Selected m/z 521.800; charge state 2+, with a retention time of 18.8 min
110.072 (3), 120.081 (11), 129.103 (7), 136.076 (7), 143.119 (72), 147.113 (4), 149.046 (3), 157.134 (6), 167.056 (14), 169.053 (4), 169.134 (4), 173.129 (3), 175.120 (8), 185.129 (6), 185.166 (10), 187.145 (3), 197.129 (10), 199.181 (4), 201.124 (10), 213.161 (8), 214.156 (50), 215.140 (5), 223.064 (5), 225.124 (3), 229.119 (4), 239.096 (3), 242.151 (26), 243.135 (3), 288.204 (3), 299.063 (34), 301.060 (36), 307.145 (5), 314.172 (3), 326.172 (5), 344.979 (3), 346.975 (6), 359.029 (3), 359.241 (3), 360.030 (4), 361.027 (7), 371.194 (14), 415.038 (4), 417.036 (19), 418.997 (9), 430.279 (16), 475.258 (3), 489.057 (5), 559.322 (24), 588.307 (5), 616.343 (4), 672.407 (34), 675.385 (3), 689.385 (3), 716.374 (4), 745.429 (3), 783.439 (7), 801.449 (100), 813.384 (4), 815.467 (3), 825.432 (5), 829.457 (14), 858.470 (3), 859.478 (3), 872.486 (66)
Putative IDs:
- (cam)-LAELEAALR | 0.80
Observed mass: 1041.585 Da
Matched peaks:
ion	m/z
a1	143.12
internal AL-CO	157.13
y1	175.12
internal AL	185.13
a2	214.16
internal EL-CO	215.14
internal EL-H2O	225.12
b2	242.15
internal EL	243.14
y2	288.20
internal AEL	314.17
y3	359.24
b3	371.19
y4	430.28
y5	559.32
y6	672.41
y7-H2O	783.44
y7	801.45
y8	872.49

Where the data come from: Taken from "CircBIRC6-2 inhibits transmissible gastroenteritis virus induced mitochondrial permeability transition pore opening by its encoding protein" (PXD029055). Sample from Sus scrofa domesticus. The digest was prepared with trypsin. The mass spectrometer used was Orbitrap Fusion Lumos, with HCD as the fragmentation method.